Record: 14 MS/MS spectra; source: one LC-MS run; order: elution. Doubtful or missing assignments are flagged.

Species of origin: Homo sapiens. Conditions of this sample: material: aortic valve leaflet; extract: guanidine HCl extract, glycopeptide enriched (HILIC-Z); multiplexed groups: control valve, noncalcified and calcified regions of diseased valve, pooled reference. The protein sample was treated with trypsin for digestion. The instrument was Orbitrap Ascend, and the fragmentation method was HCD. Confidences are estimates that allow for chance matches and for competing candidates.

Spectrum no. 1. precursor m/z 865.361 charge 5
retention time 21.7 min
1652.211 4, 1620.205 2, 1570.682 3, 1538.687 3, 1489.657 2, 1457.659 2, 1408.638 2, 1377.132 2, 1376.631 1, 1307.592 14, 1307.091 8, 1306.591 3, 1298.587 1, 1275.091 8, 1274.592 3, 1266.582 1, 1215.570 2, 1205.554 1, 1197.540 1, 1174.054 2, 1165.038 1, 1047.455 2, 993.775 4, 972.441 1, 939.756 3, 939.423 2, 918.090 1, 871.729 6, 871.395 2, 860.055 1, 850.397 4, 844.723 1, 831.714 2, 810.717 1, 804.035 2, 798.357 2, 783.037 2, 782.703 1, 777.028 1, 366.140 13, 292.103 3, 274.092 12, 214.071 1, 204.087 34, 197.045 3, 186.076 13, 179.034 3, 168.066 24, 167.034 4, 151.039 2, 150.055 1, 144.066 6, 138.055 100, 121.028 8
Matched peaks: none made
Peptide: unidentified

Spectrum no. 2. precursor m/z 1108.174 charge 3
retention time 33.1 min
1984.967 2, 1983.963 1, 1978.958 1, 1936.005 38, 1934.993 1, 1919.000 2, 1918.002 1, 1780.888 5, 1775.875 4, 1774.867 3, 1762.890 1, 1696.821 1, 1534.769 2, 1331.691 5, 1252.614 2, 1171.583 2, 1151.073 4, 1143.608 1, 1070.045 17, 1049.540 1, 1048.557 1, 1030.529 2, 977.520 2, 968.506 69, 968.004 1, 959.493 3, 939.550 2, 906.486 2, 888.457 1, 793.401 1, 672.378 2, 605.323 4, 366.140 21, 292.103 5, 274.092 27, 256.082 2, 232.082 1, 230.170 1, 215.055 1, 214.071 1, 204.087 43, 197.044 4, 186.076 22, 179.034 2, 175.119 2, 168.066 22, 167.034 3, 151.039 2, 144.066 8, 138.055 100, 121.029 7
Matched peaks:
175.119  y1 +R
672.378  y6
888.457  y8 +SE
959.493  y9 +A
1030.529  y10 +A
1143.608  y11 +I
1331.691  y13 +ST
605.323  b3 +(tmtpro)-GQD
793.401  b5 +ST
906.486  b6 +I
977.520  b7 +A
1048.557  b8 +A
138.055  HexNAc fragment oxonium
144.066  HexNAc fragment oxonium
168.066  HexNAc-2H2O oxonium
186.076  HexNAc-H2O oxonium
204.087  HexNAc oxonium
274.092  NeuAc-H2O oxonium
292.103  NeuAc oxonium
366.140  HexHexNAc oxonium
968.506  Y0++
1070.045  Y1++
1936.005  Y0
Peptide: (tmtpro)-GQDSTIAASEQQVAAR + O-linked sugar of composition HexNAc3Hex3NeuAc1 (+1386.492 Da) (site open)
Assignment confidence: 90%

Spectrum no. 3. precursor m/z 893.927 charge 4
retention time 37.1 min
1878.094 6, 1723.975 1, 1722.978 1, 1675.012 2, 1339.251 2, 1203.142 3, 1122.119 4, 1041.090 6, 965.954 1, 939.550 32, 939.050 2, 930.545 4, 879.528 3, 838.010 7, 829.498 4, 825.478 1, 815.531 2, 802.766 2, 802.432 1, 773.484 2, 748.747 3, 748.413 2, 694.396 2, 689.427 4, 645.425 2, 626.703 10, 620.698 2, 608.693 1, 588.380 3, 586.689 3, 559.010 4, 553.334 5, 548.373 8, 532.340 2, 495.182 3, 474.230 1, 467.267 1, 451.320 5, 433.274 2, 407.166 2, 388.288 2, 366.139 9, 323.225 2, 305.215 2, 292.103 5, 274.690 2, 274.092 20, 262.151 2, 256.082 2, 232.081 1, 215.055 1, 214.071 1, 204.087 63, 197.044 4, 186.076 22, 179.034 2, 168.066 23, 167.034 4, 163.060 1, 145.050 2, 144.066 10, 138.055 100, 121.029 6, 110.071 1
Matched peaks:
451.320  y1 +K(tmtpro)
588.380  y2 +H
689.427  y3 +T
433.274  b1 +(tmtpro)-Q
532.340  b2 +V
645.425  b3 +I
773.484  b4 +Q
138.055  HexNAc fragment oxonium
144.066  HexNAc fragment oxonium
168.066  HexNAc-2H2O oxonium
186.076  HexNAc-H2O oxonium
204.087  HexNAc oxonium
274.092  NeuAc-H2O oxonium
292.103  NeuAc oxonium
366.139  HexHexNAc oxonium
559.010  Y0+++
626.703  Y1+++
694.396  Y2+++
748.413  Y3+++
802.432  Y4+++
838.010  Y0++
939.550  Y1++
1041.090  Y2++
1122.119  Y3++
1203.142  Y4++
1675.012  Y0
1878.094  Y1
110.071  imm. H
305.215  cleaved tag
748.747  Y3+++ 13C
802.766  Y4+++ 13C
Peptide: (tmtpro)-QVIQNVTHK(tmtpro), glycosylated (about 1898 Da of glycan, composition uncertain)
Assignment confidence: 90%

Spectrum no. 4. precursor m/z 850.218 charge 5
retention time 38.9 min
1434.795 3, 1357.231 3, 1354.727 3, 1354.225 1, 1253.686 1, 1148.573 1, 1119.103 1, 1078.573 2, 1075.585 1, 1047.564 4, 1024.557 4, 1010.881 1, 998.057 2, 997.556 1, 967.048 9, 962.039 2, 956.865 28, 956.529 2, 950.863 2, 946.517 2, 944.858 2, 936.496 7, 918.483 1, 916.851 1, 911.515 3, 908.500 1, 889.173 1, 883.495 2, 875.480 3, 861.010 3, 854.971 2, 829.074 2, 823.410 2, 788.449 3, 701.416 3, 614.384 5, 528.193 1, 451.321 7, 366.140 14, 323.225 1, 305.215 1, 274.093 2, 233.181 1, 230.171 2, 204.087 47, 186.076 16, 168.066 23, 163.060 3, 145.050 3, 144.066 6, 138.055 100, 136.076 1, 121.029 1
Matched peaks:
451.321  y1 +K(tmtpro)
614.384  y2 +Y
701.416  y3 +S
788.449  y4 +S
875.480  y5 +S
946.517  y6 +A
1047.564  y7 +T
861.010  y10++ +K(tmtpro)QI
967.048  y12++ +PD
138.055  HexNAc fragment oxonium
144.066  HexNAc fragment oxonium
168.066  HexNAc-2H2O oxonium
186.076  HexNAc-H2O oxonium
204.087  HexNAc oxonium
366.140  HexHexNAc oxonium
528.193  Hex2HexNAc oxonium
889.173  Y0+++
956.865  Y1+++
1024.557  Y2+++
1078.573  Y3+++
1434.795  Y1++
136.076  imm. Y
305.215  cleaved tag
Peptide: (tmtpro)-N(HexNAc3Hex6)NSIPDK(tmtpro)QITASSSYK(tmtpro)
Assignment confidence: 90%
Order taken from the database: N1-I4, P5-D6, K7-I9

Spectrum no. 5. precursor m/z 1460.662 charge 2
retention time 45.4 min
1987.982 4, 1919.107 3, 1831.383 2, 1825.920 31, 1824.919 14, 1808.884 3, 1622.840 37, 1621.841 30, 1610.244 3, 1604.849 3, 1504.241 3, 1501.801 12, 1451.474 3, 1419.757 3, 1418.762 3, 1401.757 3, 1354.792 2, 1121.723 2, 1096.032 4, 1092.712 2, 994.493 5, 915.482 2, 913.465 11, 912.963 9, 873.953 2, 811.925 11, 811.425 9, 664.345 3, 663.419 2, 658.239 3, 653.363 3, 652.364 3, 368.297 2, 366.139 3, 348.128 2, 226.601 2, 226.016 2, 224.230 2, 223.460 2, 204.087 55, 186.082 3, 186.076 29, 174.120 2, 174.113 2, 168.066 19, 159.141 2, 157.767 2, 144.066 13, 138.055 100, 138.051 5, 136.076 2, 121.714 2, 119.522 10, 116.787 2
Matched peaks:
653.363  y5
652.364  b3 +(tmtpro)-AEF
138.055  HexNAc fragment oxonium
144.066  HexNAc fragment oxonium
168.066  HexNAc-2H2O oxonium
186.076  HexNAc-H2O oxonium
204.087  HexNAc oxonium
366.139  HexHexNAc oxonium
811.425  Y1++
912.963  Y2++
1418.762  Y0
1621.841  Y1
1824.919  Y2
136.076  imm. Y
811.925  Y1++ 13C
913.465  Y2++ 13C
1419.757  Y0 13C
1622.840  Y1 13C
1825.920  Y2 13C
Peptide: (tmtpro)-AEFN(HexNAc5Hex3)LTTYR
Assignment confidence: 90%
Order taken from the database: A1-F3, L5-R9

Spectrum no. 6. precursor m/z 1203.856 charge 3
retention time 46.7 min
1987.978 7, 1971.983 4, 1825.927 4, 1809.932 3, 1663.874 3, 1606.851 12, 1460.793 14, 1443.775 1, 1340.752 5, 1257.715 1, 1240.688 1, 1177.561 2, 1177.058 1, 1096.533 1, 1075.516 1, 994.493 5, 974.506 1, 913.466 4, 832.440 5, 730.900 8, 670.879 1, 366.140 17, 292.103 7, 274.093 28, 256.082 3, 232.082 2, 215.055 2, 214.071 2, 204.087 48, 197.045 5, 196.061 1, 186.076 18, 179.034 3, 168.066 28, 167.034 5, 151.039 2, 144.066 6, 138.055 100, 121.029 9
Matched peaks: none made
Peptide: unidentified

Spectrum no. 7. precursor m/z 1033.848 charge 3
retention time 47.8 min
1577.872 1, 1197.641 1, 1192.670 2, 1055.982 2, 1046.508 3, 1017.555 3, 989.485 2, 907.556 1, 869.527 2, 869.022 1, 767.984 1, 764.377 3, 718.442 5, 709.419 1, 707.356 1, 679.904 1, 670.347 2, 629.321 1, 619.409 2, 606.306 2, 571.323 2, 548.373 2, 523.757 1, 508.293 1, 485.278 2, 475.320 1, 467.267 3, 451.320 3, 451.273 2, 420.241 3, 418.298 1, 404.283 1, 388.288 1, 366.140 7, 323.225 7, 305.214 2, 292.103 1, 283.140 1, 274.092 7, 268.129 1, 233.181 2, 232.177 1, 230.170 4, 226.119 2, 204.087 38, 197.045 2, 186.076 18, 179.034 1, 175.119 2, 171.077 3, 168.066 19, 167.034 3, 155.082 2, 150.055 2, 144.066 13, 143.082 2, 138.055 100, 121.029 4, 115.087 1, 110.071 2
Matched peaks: none made
Peptide: unassigned

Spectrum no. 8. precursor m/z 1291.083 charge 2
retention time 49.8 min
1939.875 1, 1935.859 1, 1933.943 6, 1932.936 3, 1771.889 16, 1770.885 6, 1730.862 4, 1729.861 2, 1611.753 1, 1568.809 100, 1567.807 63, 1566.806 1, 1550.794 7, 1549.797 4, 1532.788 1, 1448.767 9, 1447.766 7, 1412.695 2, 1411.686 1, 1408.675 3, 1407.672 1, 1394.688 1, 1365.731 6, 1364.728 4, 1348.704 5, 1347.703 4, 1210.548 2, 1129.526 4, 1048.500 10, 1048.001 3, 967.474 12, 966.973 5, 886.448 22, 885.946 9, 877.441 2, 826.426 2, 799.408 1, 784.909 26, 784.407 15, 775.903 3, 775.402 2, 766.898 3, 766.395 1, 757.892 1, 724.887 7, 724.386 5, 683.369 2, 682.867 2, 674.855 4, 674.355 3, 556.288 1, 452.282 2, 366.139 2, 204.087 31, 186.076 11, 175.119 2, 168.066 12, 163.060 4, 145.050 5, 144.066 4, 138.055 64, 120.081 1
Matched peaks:
175.119  y1 +R
556.288  y4 +SFF
799.408  y7 +GSV
452.282  b1 +(tmtpro)-F
724.386  y6-H2O
138.055  HexNAc fragment oxonium
144.066  HexNAc fragment oxonium
168.066  HexNAc-2H2O oxonium
186.076  HexNAc-H2O oxonium
204.087  HexNAc oxonium
366.139  HexHexNAc oxonium
682.867  Y0++
784.407  Y1++
885.946  Y2++
966.973  Y3++
1048.001  Y4++
1364.728  Y0
1567.807  Y1
1770.885  Y2
1932.936  Y3
120.081  imm. F
683.369  Y0++ 13C
784.909  Y1++ 13C
1365.731  Y0 13C
1568.809  Y1 13C
1933.943  Y3 13C
Peptide: (tmtpro)-FN(HexNAc2Hex5)GSVSFFR
Assignment confidence: 90%
Order taken from the database: G3-V5, S6-F8

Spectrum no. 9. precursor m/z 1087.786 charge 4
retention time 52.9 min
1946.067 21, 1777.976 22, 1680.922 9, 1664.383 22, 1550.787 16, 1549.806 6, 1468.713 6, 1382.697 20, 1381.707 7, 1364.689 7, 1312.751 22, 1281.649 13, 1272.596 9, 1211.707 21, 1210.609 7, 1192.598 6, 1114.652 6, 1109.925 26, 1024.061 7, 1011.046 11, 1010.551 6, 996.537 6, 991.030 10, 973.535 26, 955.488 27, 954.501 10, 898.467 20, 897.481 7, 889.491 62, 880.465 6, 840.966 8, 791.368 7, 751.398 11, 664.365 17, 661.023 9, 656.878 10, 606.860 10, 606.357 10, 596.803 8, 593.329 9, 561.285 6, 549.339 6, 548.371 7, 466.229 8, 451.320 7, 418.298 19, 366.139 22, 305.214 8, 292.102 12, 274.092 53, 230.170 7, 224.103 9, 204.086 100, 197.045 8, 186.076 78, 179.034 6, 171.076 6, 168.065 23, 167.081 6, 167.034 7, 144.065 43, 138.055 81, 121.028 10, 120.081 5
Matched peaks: none made
Peptide: unidentified

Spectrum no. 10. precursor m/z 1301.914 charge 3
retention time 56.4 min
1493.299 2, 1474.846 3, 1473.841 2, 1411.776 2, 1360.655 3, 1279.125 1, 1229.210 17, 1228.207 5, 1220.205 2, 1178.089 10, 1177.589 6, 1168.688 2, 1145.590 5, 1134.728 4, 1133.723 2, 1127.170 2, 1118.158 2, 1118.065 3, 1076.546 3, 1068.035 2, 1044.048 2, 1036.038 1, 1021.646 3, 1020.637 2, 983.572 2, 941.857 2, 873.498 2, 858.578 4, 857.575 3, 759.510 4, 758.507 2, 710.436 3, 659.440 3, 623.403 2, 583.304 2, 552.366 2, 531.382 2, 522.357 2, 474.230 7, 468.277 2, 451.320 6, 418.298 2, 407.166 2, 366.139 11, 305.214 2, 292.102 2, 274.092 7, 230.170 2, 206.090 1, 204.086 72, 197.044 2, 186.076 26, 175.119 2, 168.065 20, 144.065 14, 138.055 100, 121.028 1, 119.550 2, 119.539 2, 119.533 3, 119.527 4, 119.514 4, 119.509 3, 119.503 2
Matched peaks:
451.320  y1 +K(tmtpro)
522.357  y2 +A
623.403  y3 +T
710.436  y4 +S
873.498  y5 +Y
468.277  b1 +(tmtpro)-Y
583.304  b2 +D
138.055  HexNAc fragment oxonium
144.065  HexNAc fragment oxonium
168.065  HexNAc-2H2O oxonium
186.076  HexNAc-H2O oxonium
204.086  HexNAc oxonium
274.092  NeuAc-H2O oxonium
292.102  NeuAc oxonium
366.139  HexHexNAc oxonium
1177.589  Y1++
1279.125  Y2++
305.214  cleaved tag
1178.089  Y1++ 13C
Peptide: (tmtpro)-YDFN(HexNAc4Hex4NeuAc1)SSM(ox)LYSTAK(tmtpro) via the M+1 peak
Assignment confidence: 90%
Order taken from the database: F3-L8

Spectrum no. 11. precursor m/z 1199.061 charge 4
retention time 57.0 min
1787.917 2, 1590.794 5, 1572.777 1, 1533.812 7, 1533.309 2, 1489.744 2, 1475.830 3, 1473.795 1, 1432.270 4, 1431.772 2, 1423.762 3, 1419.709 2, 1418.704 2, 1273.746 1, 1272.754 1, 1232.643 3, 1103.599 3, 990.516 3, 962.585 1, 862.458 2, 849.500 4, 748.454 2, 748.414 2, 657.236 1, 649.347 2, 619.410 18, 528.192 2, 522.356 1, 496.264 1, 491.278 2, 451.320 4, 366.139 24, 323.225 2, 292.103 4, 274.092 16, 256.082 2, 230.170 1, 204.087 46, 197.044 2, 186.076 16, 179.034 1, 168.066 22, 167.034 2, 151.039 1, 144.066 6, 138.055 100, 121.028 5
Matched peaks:
451.320  y1 +K(tmtpro)
522.356  y2 +A
619.410  y3 +P
748.454  y4 +E
849.500  y5 +T
962.585  y6 +L
1272.754  y9 +PVN
491.278  b2 +(tmtpro)-AD
649.347  b4 +GT
748.414  b5 +V
862.458  b6 +N
990.516  b7 +Q
1103.599  b8 +I
1232.643  b9 +E
1418.704  b11 +GE
1489.744  b12 +A
1590.794  b13 +T
1572.777  b13-H2O
138.055  HexNAc fragment oxonium
144.066  HexNAc fragment oxonium
168.066  HexNAc-2H2O oxonium
186.076  HexNAc-H2O oxonium
204.087  HexNAc oxonium
366.139  HexHexNAc oxonium
528.192  Hex2HexNAc oxonium
1431.772  Y0++
1533.309  Y1++
1273.746  y9 13C
1419.709  b11 13C
1432.270  Y0++ 13C
1533.812  Y1++ 13C
Peptide: (tmtpro)-ADGTVNQIEGEATPVNLTEPAK(tmtpro) with an N-glycan of about 1931 Da, composition not settled
Assignment confidence: 90%

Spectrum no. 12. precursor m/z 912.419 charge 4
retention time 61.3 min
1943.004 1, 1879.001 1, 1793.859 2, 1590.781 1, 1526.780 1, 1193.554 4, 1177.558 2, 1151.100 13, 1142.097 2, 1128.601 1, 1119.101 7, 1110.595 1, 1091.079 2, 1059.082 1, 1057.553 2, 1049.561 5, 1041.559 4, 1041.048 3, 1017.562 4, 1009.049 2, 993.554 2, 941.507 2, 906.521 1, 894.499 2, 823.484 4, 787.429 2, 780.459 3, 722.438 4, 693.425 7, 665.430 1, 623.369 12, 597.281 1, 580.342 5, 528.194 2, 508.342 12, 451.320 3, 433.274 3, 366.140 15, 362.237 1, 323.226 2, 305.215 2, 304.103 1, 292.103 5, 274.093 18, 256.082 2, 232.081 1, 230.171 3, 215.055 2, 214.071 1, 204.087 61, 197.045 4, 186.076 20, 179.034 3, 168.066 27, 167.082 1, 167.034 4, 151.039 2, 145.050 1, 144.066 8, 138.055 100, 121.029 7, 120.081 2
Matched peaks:
451.320  y1 +K(tmtpro)
508.342  y2 +G
623.369  y3 +D
722.438  y4 +V
823.484  y5 +T
1057.553  y7 +SM(ox)
362.237  b1 +(tmtpro)-G
433.274  b2 +A
580.342  b3 +F
693.425  b4 +I
780.459  b5 +S
894.499  b6 +N
1128.601  b8 +FS
1590.781  b12
906.521  y6-CH4SO
993.554  y7-CH4SO
1110.595  b8-H2O
1526.780  b12-CH4SO
665.430  a4
138.055  HexNAc fragment oxonium
144.066  HexNAc fragment oxonium
168.066  HexNAc-2H2O oxonium
186.076  HexNAc-H2O oxonium
204.087  HexNAc oxonium
274.093  NeuAc-H2O oxonium
292.103  NeuAc oxonium
366.140  HexHexNAc oxonium
528.194  Hex2HexNAc oxonium
1049.561  Y0++
1151.100  Y1++
120.081  imm. F
305.215  cleaved tag
Peptide: (tmtpro)-GAFISN(HexNAc3Hex4NeuAc1)FSM(ox)TVDGK(tmtpro)
Assignment confidence: 90%
Order taken from the database: none

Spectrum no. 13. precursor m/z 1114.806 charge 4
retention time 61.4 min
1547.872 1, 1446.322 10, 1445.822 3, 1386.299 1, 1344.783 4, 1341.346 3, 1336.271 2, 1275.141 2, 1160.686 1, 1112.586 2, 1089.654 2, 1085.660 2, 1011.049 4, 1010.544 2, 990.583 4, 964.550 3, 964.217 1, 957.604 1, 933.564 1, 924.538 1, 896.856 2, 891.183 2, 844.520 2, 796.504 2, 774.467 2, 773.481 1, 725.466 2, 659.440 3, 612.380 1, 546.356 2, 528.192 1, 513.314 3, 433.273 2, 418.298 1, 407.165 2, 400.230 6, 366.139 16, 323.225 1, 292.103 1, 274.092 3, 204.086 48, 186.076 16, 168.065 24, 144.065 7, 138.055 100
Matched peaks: none made
Peptide: no peptide assigned

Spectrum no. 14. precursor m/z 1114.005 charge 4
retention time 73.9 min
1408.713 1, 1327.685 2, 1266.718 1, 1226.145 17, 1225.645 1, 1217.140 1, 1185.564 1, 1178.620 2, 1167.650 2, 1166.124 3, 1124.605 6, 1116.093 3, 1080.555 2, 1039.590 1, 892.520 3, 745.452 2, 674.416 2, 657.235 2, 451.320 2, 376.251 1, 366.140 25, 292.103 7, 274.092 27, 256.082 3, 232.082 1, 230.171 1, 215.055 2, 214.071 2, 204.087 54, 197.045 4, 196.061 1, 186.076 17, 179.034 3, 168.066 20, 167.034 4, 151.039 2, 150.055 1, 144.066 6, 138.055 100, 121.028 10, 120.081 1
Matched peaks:
451.320  y1 +K(tmtpro)
376.251  b1 +(tmtpro)-A
674.416  b4 +GLQ
745.452  b5 +A
892.520  b6 +F
1039.590  b7 +F
1167.650  b8 +Q
1266.718  b9 +V
138.055  HexNAc fragment oxonium
144.066  HexNAc fragment oxonium
168.066  HexNAc-2H2O oxonium
186.076  HexNAc-H2O oxonium
204.087  HexNAc oxonium
274.092  NeuAc-H2O oxonium
292.103  NeuAc oxonium
366.140  HexHexNAc oxonium
657.235  HexHexNAcNeuAc oxonium
1124.605  Y0++
1226.145  Y1++
1327.685  Y2++
1408.713  Y3++
120.081  imm. F
Peptide: (tmtpro)-AGLQAFFQVQEC(cam)N(HexNAc4Hex5NeuAc2)K(tmtpro)
Assignment confidence: 90%
Order taken from the database: G2-Q4, Q10-N13